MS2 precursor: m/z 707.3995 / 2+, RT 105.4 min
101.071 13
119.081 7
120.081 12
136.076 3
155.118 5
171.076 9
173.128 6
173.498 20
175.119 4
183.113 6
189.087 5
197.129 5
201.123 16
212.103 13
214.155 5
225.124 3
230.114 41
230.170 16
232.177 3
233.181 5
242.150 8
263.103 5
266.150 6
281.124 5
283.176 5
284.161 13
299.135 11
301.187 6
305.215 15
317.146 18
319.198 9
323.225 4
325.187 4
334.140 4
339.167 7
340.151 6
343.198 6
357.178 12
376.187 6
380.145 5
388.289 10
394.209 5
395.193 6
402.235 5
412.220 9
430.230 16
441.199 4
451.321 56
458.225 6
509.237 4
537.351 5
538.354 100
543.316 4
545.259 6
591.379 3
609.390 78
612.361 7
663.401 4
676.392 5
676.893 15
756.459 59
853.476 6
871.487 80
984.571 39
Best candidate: ISTQLDFASK(+304.21), 0.99
Formula: C57[13C]7H105N13[15N]2O20
Theoretical neutral mass: 1412.7836 Da
Matched intensity: 78%
Bond coverage: 7 of 9
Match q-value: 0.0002
From protein: Nucleoprotein TPR (Tpr, F6ZDS4)
Protein positions: 788-797
Precursor neutral mass: 1412.784 Da
Order taken from the database: I1-S2, T3-Q4
Assignments:
| m/z | ion |
|---|---|
| 101.071 | immonium Q |
| 120.081 | immonium F |
| 171.076 | ST-H2O internal |
| 173.128 | a2+ |
| 183.113 | b2-H2O+ |
| 189.087 | ST internal |
| 201.123 | b2+ |
| 212.103 | TQ-H2O internal |
| 214.155 | QL-CO internal |
| 230.114 | TQ internal |
| 242.150 | QL internal |
| 263.103 | DF internal |
| 284.161 | b3-H2O+ |
| 299.135 | STQ-H2O internal |
| 305.215 | tag ion |
| 317.146 | STQ internal |
| 325.187 | TQL-H2O internal |
| 334.140 | DFA internal |
| 343.198 | TQL internal |
| 357.178 | QLD internal |
| 376.187 | LDF internal |
| 402.235 | a4+ |
| 412.220 | b4-H2O+ |
| 430.230 | b4+ |
| 451.321 | y1+ |
| 458.225 | TQLD internal |
| 538.354 | y2+ |
| 543.316 | b5+ |
| 591.379 | y3-H2O+ |
| 609.390 | y3+ |
| 756.459 | y4+ |
| 853.476 | y5-H2O+ |
| 871.487 | y5+ |
| 984.571 | y6+ |

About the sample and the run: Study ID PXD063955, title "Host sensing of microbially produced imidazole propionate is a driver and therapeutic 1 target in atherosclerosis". The material is from Mus musculus. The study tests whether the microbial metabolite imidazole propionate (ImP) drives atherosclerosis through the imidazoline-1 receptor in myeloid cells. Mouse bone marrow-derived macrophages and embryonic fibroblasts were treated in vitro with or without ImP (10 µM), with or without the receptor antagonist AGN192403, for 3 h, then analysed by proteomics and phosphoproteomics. Protease: trypsin. Spectra were recorded on Orbitrap Fusion using HCD fragmentation.